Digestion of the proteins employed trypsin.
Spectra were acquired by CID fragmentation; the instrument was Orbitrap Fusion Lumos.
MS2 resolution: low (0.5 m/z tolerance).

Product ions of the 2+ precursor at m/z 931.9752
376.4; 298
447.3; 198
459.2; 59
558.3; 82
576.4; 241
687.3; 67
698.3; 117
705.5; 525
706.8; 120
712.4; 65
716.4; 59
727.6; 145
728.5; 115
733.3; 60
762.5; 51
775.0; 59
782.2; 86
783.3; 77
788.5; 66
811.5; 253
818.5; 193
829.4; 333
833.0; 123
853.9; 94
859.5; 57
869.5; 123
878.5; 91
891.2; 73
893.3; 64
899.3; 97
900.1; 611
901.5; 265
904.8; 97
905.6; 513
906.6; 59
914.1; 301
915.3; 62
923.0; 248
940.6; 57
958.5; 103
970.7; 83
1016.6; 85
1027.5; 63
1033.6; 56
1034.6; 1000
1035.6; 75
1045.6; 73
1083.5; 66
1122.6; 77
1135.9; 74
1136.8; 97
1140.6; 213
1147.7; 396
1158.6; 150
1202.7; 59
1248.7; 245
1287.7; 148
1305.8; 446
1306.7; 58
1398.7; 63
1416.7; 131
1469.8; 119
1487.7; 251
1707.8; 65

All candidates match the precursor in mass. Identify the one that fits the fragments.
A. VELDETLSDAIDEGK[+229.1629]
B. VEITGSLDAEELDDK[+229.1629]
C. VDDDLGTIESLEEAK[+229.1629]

C fits best. Match counts for b and y ions: 3 for A, 2 for B and 19 for C.

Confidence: 0.99
Assignments: 376.4 [y1] | 447.3 [y2] | 558.3 [b5] | 576.4 [y3] | 698.3 [b7-H2O] | 705.5 [y4] | 716.4 [b7] | 811.5 [b8-H2O] | 818.5 [y5] | 829.4 [b8] | 905.6 [y6] | 906.6 [y6 13C] | 923.0 [p-H2O(2+)] | 958.5 [b9] | 1016.6 [y7-H2O] | 1027.5 [b10-H2O] | 1034.6 [y7] | 1035.6 [y7 13C] | 1045.6 [b10] | 1140.6 [b11-H2O] | 1147.7 [y8] | 1158.6 [b11] | 1248.7 [y9] | 1287.7 [b12] | 1305.8 [y10] | 1306.7 [y10 13C] | 1398.7 [b13-H2O] | 1416.7 [b13] | 1469.8 [b14-H2O] | 1487.7 [b14]